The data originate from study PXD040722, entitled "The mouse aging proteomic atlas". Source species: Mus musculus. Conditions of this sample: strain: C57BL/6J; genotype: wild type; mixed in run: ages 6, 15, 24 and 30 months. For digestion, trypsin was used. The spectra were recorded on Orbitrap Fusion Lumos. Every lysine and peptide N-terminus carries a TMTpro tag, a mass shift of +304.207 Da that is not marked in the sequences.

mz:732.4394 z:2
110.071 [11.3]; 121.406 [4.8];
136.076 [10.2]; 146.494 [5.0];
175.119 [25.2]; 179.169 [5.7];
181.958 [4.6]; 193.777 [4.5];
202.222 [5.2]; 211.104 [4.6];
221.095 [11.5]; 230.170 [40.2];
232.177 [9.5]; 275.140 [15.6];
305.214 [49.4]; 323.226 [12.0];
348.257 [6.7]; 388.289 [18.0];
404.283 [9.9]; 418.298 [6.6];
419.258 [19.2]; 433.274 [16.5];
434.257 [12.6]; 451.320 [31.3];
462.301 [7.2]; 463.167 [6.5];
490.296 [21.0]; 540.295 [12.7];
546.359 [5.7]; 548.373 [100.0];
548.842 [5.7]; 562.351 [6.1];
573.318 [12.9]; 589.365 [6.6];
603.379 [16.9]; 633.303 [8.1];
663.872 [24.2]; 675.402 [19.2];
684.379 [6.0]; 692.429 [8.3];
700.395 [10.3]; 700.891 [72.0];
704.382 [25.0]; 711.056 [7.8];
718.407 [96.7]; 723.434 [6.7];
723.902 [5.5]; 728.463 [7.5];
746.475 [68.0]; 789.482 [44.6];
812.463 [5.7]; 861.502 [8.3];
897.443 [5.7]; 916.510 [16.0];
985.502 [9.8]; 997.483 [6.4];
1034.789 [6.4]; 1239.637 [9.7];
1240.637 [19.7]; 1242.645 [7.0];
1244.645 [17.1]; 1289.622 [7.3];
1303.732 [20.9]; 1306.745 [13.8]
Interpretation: NALDPTPK
Estimated probability: 98%
Calculated mass: 1462.8641 Da | Precursor mass error: +0.1 ppm | Protein: Protein TASOR (Tasor, Q69ZR9) | Protein positions: 262-269 | Order taken from the database: P5-T6
Fragment matches: y2 = 548.37, b4 = 718.41, y4 = 746.48, intact tag = 305.21, y1 = 451.32, b2 = 490.30, b1 = 419.26, b3 = 603.38, b6 = 916.51, b4-H2O = 700.40, y5 = 861.50, y4-H2O = 728.46, a2 = 462.30, parent-H2O++ = 723.43